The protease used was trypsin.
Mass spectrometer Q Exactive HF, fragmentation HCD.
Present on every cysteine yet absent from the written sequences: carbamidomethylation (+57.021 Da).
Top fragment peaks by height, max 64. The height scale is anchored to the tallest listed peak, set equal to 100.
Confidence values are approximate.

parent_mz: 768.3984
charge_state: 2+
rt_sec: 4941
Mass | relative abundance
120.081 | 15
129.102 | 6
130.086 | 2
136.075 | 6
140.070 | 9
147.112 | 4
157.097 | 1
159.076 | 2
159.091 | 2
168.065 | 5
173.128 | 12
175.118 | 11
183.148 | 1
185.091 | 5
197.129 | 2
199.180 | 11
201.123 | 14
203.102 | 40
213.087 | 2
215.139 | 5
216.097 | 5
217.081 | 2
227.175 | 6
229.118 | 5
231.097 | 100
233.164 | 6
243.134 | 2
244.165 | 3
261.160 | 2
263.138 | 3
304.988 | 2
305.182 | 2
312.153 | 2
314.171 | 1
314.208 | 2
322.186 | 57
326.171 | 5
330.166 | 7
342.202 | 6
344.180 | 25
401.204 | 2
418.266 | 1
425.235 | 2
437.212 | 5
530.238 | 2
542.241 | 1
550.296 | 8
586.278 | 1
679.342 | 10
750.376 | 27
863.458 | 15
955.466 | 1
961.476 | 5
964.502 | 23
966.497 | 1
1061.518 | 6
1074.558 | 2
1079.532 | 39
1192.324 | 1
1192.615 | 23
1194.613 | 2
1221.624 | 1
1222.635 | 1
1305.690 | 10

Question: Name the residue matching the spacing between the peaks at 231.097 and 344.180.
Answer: Difference 113.083, in line with leucine or isoleucine (L/I) (residue mass 113.084).

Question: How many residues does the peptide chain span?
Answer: Number of residues: 13.

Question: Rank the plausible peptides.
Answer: TELLDTLAEIDFR (firm)

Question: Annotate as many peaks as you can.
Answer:
ion	m/z
b2	231.097
y2	322.186
a2	203.102
y9	1079.532
y6	750.376
b3	344.180
y8	964.502
y10	1192.615
y7	863.458
imm F	120.081
int LD-CO	201.123
y1	175.118
int LL-CO	199.180
y11	1305.690
y5	679.342
y4	550.296
int LDT	330.166
int LL	227.175
int LLD	342.202
y9-H2O	1061.518
b3-H2O	326.171
int TL	215.139
int LD	229.118
y3	437.212
int LDT-H2O	312.153
int EL	243.134
int TL-H2O	197.129
int DT	217.081
b2-H2O	213.087
int DTLA	401.204
int LAE	314.171

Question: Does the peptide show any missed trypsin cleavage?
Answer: Missed sites: 0.

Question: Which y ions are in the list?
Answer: y1, y2, y3, y4, y5, y6, y7, y8, y9, y10 and y11.

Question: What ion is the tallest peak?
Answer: mz=231.097; ion=b2; description=the first 2 residues (TE), charge 1+

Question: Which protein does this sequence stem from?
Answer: Huntingtin (Htt, P42859), residues 846 to 858.